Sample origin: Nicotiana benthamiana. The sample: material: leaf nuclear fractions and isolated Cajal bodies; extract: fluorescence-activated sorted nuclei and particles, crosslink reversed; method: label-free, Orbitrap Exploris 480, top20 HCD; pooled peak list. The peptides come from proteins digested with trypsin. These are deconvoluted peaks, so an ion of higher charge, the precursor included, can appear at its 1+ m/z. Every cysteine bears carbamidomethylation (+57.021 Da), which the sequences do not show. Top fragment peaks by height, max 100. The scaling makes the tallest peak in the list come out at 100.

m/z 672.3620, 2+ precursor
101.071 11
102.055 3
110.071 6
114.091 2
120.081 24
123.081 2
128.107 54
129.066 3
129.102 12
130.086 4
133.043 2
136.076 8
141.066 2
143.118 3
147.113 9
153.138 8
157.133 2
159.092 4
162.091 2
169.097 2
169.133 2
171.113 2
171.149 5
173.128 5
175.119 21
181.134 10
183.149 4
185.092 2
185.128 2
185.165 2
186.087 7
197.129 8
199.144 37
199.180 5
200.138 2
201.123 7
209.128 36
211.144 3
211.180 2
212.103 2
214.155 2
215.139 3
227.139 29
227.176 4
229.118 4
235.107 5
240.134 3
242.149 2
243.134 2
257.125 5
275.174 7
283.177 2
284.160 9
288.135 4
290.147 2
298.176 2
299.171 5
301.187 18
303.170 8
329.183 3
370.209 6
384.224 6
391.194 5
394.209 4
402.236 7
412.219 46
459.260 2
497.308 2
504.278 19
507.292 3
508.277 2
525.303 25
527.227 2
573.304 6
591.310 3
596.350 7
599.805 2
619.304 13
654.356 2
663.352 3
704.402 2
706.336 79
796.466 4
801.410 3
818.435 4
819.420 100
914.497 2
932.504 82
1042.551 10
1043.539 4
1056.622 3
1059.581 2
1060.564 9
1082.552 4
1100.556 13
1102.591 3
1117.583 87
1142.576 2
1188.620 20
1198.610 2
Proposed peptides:
1. (+42.01)-LAGQLLSDLTDR (prob. 80%)
Precursor neutral mass: 1342.709 Da
Assigned peaks: Q immonium = 101.071, a1 = 128.107, int AG = 129.066, int LS-CO = 173.128, y1 = 175.119, int GQ = 186.087, int LT-H2O = 197.129, a2 = 199.144, int LL-CO = 199.180, int LS = 201.123, b2-H2O = 209.128, int QL-CO = 214.155, int LT = 215.139, b2 = 227.139, int LL = 227.176, int DL = 229.118, int QL = 242.149, int AGQ = 257.125, b3 = 284.160, y2 = 290.147, int GQL = 299.171, int AGQL = 370.209, a4 = 384.224, y3 = 391.194, b4-H2O = 394.209, b4 = 412.219, a5 = 497.308, y4 = 504.278, b5-H2O = 507.292, b5-NH3 = 508.277, b5 = 525.303, y5 = 619.304, precursor-H2O++ = 663.352, y6 = 706.336, y7-H2O = 801.410, y7 = 819.420, y8-H2O = 914.497, y8 = 932.504, y9-H2O = 1042.551, y9-NH3 = 1043.539, y9 = 1060.564, y10-NH3 = 1100.556, y10 = 1117.583, y11 = 1188.620